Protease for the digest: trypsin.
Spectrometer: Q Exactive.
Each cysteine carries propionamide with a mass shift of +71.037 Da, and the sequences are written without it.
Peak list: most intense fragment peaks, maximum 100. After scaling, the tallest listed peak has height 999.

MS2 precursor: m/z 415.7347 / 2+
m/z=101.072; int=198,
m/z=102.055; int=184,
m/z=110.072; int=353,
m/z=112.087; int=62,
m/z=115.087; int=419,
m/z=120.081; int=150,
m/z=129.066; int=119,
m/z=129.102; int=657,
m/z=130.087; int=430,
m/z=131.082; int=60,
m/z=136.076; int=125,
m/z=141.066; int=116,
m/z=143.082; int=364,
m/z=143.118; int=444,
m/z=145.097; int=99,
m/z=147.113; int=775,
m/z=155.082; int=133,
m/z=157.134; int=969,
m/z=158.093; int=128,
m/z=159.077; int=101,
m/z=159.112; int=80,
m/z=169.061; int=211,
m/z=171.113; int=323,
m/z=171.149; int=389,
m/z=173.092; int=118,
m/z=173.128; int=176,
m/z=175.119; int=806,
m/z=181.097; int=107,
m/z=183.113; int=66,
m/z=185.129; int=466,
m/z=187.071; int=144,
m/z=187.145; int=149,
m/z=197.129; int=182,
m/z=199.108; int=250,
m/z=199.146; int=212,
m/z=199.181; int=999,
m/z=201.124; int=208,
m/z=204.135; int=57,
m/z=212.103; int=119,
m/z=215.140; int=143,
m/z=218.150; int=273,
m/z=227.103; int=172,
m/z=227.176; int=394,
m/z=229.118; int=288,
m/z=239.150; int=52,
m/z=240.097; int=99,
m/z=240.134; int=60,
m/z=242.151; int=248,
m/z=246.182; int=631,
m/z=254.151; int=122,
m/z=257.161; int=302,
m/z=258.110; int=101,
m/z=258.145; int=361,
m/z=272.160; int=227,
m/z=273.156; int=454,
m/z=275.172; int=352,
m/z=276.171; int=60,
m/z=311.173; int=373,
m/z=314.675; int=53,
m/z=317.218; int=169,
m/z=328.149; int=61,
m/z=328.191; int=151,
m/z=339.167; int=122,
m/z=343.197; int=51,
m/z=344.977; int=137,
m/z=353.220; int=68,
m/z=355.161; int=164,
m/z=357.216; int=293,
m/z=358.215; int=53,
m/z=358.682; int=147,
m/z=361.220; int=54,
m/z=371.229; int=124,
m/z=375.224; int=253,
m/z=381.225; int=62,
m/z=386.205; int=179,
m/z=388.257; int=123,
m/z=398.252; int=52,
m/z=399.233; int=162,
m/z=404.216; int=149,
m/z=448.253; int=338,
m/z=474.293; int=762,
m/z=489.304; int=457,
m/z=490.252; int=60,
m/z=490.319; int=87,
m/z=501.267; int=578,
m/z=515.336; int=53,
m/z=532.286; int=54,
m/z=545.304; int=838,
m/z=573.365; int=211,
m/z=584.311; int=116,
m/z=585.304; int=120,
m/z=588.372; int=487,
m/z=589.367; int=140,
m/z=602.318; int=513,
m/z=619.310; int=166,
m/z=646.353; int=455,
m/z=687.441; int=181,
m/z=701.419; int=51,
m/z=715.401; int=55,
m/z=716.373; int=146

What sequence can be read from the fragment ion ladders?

The precursor has m/z 415.7347 and charge 2+, which gives a neutral mass of 829.455 Da.

The y ions, taken from the C-terminus, build up from water plus a proton (19.018):
y1 147.113: +128.095 = K
y2 246.182: +99.069 = V
y3 375.224: +129.042 = E
y4 474.293: +99.069 = V
y5 573.365: +99.072 = V
y? 701.419: +128.054 = a gap, perhaps Q, or A + G
Subtracting the last y ion from MH+: 129.04 = E

b series, read from the N-terminus, beginning at a proton (1.007):
b? 187.071: +186.064 = a gap, perhaps W, or A + D, or E + G
b? 258.110: +71.039 = A

Joining the ladders at b 187.071 and y 701.419: 57.02 = G

Record: peptide EGAVVEVK, matched; mass 829.455 Da, calculated.

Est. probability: 99%
Peak identities: 147.113 is y1+ | 246.182 is y2+ | 375.224 is y3+ | 474.293 is y4+ | 573.365 is y5+ | 701.419 is y7+ | 187.071 is b2+ | 258.110 is b3+ | 129.102 is y1-H2O+ | 130.087 is y1-NH3+ | 357.216 is y3-H2O+ | 169.061 is b2-H2O+ | 240.097 is b3-H2O+ | 339.167 is b4-H2O+ | 102.055 is a1+ | 159.077 is a2+